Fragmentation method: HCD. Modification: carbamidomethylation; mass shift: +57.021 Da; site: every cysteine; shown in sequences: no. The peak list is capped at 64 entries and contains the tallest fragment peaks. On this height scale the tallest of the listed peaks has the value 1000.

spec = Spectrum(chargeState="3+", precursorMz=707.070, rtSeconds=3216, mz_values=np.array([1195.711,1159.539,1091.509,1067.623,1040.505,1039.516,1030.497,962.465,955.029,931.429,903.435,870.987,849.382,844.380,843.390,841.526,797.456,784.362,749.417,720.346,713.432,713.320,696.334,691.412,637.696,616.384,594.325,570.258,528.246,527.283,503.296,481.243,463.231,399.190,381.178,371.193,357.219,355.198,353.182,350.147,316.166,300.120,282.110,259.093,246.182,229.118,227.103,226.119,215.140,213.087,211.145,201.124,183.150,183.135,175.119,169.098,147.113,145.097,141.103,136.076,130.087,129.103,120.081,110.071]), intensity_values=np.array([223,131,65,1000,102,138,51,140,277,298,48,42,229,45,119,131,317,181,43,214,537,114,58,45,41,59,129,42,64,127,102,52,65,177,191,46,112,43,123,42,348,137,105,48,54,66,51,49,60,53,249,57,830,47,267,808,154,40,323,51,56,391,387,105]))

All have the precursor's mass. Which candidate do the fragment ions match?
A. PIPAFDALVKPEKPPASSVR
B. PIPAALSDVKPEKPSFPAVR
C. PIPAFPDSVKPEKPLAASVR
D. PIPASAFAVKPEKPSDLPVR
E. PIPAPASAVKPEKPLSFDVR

C fits best. Tally of matched b and y ions: 5 for A, 4 for B, 13 for C, 4 for D and 5 for E.

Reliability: 0.99
Assigned peaks: y1 = 175.119; y5 = 503.296; y6 = 616.384; y7 = 713.432; y7^2 = 357.219; y8 = 841.526; y10 = 1067.623; y11 = 1195.711; y13^2 = 691.412; y15^2 = 797.456; y16^2 = 870.987; y18^2 = 955.029; b2 = 211.145; a2 = 183.150; PA-CO internal = 141.103; PA internal = 169.098; PD internal = 213.087; PE internal = 227.103; PDS-H2O internal = 282.110; PDS internal = 300.120; PAF internal = 316.166; KPE internal = 355.198; PDSV internal = 399.190; PDSVK internal = 527.283; PAFPD internal = 528.246; Imm-F = 120.081